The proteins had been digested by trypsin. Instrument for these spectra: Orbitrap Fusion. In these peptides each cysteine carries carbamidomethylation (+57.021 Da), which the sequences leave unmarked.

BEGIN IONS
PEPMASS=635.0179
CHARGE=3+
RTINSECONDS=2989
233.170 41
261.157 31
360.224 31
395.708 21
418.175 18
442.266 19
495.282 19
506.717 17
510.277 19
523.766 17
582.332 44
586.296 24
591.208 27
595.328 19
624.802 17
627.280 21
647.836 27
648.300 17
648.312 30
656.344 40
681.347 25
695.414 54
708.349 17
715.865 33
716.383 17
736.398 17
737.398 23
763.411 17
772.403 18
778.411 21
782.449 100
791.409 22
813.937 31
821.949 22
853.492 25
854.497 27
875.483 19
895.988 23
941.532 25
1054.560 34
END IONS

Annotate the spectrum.
582.332 -> y5, 695.414 -> y6 +L, 782.449 -> y7 +S, 853.492 -> y8 +A, 1054.560 -> y10 +NS, 715.865 -> y13 2+ +TQF, 772.403 -> y14 2+ +L, 821.949 -> y15 2+ +V, 261.157 -> b2 +IF, 360.224 -> b3 +V, 656.344 -> y12-H2O 2+, 763.411 -> y14-H2O 2+, 442.266 -> int(VLTQ), 854.497 -> y8 13C

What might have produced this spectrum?
1) IFVLTQFNSASLNAHIK [0.99]

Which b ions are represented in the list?
b2 and b3.

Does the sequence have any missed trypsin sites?
It has none.

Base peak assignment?
The signal at m/z 782.449 corresponds to y7, namely the last 7 residues (SLNAHIK), charge 1+.